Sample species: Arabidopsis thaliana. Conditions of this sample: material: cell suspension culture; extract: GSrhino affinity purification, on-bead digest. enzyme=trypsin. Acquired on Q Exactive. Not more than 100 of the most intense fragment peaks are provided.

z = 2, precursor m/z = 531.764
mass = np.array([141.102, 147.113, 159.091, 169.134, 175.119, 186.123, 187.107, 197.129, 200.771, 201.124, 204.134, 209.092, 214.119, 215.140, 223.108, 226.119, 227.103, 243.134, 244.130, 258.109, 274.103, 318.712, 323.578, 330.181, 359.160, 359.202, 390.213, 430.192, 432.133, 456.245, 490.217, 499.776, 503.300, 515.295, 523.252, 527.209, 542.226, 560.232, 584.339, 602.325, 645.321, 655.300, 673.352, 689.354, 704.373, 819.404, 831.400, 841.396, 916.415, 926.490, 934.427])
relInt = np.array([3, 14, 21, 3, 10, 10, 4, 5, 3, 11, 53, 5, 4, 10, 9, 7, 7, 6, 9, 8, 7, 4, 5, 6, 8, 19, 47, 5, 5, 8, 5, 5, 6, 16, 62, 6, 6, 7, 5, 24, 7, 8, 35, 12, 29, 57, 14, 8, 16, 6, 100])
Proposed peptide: KDDGGSLWGK 99%
Calculated mass: 1061.5142 Da
Explained intensity: 64%
Backbone bonds with an ion: 7 of 9
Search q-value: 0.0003
Precursor neutral mass: 1061.513 Da
Residues the ladder does not order: G4-S6
Annotated peaks: y1 = 147.113 | imm(W) = 159.091 | y2-18 = 186.123 | y2-17 = 187.107 | internal SL = 201.124 | y2 = 204.134 | b2-18 = 226.119 | b2-17 = 227.103 | b2 = 244.130 | b3 = 359.160 | y3 = 390.213 | y4 = 503.300 | p-17^2 = 523.252 | b6-18 = 542.226 | b6 = 560.232 | b7-18 = 655.300 | y7 = 704.373 | y8 = 819.404 | b9 = 916.415 | y9 = 934.427